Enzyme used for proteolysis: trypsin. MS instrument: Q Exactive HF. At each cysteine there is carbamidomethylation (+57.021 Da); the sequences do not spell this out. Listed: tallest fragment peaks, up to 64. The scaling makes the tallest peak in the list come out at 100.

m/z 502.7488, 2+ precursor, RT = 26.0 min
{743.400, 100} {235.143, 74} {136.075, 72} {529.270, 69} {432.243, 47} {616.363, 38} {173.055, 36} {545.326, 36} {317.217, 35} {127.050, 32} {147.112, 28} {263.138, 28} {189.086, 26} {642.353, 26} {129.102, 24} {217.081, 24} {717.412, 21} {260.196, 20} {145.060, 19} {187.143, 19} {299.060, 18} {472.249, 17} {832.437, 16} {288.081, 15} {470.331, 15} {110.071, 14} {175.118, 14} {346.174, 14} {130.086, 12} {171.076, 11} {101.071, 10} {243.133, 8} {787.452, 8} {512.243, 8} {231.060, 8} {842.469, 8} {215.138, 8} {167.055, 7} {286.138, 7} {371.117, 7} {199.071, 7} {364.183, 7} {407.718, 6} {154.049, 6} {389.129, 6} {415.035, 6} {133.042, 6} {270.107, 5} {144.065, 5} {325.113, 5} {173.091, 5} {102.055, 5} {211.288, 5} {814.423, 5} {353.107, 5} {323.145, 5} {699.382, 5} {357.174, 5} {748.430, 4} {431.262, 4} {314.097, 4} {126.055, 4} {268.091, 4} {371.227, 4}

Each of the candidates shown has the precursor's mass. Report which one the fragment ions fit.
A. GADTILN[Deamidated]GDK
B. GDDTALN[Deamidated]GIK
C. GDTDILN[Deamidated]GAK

Candidate B.

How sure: 99%
Peak assignments:
y1: 147.11
y2: 260.20
y3: 317.22
y4: 432.24
y5: 545.33
y6: 616.36
y7: 717.41
y8: 832.44
b2: 173.06
b3: 288.08
b4: 389.13
y1-H2O: 129.10
y1-NH3: 130.09
y8-H2O: 814.42
y8-H2O(2+): 407.72
b4-H2O: 371.12
a2: 145.06
internal LN[Deamidated]G: 286.14
internal ALN[Deamidated]G: 357.17